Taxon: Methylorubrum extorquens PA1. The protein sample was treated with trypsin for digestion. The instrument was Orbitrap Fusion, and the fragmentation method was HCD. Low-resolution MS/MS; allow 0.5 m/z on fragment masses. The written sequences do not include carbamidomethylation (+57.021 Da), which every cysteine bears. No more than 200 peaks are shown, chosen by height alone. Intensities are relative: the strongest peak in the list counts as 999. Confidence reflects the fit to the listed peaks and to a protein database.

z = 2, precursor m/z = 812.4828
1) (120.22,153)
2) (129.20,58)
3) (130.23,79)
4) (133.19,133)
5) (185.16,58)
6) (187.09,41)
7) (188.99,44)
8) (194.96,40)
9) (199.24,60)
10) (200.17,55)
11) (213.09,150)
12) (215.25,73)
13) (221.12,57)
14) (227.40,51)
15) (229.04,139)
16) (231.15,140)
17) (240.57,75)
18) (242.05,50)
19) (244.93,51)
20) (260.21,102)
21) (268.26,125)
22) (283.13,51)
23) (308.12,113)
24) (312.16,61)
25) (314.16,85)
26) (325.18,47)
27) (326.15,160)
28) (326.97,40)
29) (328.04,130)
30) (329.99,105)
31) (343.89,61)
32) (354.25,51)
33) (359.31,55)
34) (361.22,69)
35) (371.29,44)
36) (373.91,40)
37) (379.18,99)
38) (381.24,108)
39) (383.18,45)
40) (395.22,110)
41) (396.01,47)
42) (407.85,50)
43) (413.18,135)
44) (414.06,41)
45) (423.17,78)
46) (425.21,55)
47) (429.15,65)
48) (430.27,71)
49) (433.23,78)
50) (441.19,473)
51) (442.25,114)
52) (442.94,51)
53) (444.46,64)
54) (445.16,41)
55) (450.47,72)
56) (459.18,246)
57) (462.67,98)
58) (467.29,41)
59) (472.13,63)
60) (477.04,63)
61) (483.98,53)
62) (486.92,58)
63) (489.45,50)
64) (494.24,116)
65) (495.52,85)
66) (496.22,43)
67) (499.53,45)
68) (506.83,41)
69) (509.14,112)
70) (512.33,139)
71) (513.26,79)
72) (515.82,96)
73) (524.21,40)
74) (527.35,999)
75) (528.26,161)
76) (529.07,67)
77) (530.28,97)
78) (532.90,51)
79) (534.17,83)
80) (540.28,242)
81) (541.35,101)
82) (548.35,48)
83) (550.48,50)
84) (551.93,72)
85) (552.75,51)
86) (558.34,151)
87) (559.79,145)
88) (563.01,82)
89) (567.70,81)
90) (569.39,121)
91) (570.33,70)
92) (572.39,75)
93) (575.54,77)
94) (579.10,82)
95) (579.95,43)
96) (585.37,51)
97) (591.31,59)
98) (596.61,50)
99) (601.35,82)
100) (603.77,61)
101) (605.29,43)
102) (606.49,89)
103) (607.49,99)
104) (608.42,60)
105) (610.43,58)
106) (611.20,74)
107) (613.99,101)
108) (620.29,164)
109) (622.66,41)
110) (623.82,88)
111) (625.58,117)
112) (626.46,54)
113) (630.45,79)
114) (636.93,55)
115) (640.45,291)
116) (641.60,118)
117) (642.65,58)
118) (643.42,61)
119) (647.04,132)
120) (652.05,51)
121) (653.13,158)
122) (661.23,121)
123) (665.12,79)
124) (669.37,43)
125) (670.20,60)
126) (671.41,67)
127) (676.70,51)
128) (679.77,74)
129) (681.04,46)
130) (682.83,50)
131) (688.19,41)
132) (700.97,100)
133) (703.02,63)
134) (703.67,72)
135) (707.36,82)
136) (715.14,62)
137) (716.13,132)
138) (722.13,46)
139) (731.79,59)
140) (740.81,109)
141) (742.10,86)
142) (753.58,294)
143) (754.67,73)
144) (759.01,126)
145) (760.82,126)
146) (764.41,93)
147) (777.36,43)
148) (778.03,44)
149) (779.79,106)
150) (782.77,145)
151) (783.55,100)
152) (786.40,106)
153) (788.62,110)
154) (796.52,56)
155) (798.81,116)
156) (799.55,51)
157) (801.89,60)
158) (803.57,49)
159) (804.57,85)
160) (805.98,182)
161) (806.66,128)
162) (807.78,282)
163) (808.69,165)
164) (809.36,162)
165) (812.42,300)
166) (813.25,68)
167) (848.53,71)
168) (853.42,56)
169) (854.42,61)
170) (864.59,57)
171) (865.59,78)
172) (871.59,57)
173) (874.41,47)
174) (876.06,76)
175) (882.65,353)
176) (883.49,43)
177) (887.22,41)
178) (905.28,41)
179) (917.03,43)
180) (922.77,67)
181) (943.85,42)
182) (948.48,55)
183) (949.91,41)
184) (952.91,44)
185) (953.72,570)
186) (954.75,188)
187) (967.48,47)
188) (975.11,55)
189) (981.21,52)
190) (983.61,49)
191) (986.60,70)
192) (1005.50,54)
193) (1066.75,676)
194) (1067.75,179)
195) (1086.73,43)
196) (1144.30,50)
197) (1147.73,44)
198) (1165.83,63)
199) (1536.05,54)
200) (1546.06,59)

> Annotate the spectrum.
y2+	260.21
y4+	430.27
y5+	527.35
y6+	640.45
y7+	753.58
y8+	882.65
y9+	953.72
y10+	1066.75
y10++	534.17
y11+	1165.83
b2+	231.15
b4+	459.18
b5+	558.34
b6+	671.41
b8+	871.59
y8-H2O+	864.59
y8-NH3+	865.59
b2-H2O+	213.09
b3-H2O+	326.15
b4-H2O+	441.19
b5-H2O+	540.28
a5+	530.28
a6+	643.42
b4-H2O+ isotope	442.25
y5+ isotope	528.26
b5-H2O+ isotope	541.35
y6+ isotope	641.60
y7+ isotope	754.67
y8+ isotope	883.49
y9+ isotope	954.75
y10+ isotope	1067.75

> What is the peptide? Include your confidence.
ETLDVLAEILPGIIK (high, 99%)

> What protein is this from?
Glycine--tRNA ligase beta subunit (glyS, B7KUK7), residues 119 to 133.

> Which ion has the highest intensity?
The m/z 527.35 peak is y5+, meaning the last 5 residues (PGIIK), charge 1+.